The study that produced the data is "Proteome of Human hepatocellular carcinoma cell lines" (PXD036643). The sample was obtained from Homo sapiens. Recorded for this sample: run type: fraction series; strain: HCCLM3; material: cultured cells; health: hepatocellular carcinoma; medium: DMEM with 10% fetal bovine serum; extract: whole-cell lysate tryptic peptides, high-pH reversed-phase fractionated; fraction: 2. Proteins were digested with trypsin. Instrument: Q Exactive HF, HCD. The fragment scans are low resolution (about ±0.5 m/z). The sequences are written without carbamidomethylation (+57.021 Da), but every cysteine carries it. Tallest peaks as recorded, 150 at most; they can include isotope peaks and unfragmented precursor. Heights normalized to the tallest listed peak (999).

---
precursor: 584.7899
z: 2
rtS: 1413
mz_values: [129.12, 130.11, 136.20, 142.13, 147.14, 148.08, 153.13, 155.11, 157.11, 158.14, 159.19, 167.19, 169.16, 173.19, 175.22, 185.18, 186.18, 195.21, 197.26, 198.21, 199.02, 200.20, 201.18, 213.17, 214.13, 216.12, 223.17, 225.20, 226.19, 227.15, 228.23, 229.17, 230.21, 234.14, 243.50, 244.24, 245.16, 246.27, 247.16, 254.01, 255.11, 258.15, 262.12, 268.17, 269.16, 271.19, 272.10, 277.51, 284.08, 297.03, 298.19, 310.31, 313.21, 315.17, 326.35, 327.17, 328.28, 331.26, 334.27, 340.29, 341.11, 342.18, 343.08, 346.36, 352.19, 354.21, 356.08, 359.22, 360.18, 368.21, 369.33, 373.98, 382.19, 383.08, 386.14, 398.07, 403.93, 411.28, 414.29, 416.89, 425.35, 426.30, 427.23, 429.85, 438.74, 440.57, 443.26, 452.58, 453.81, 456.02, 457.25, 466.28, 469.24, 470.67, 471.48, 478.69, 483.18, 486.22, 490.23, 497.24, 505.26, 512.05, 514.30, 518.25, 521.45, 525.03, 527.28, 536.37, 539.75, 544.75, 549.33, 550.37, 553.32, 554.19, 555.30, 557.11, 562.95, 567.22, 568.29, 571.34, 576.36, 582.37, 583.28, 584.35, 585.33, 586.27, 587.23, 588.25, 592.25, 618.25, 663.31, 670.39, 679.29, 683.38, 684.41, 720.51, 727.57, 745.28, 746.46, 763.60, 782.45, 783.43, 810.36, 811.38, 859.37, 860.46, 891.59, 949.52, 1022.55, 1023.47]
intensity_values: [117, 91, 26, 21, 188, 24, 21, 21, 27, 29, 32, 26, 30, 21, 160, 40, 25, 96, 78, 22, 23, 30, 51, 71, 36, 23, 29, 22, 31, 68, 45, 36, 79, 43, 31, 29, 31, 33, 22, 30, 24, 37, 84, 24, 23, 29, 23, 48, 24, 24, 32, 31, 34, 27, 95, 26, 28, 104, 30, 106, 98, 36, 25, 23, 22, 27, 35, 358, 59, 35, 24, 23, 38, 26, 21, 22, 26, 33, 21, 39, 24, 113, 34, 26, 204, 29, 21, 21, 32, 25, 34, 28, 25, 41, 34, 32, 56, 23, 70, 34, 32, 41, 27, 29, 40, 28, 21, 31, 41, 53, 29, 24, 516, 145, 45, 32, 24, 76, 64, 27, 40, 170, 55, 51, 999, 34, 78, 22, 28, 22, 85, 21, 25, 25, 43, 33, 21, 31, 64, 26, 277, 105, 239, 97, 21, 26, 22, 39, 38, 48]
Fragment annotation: 147.14 is y1 +K, 262.12 is y2 +D, 359.22 is y3 +P, 490.23 is y4 +M, 587.23 is y5 +P, 426.30 is b4, 483.18 is b5 +G, 582.37 is b6 +V, 679.29 is b7 +P, 340.29 is b7^2, 810.36 is b8 +M, 1022.55 is b10 +PD, 129.12 is y1-H2O, 245.16 is y2-NH3, 197.26 is b2-NH3, 360.18 is y3 iso1, 427.23 is b4 iso1, 583.28 is b6 iso1, 588.25 is y5 iso1, 811.38 is b8 iso1
Candidate peptides:
1. GRPDGVPMPDK - confident
Mods: none
Cleavages seen: 7 of 10
Measured neutral mass: 1167.565 Da
Specificity: one end was not made by the enzyme
Residues the ladder does not order: G1-D4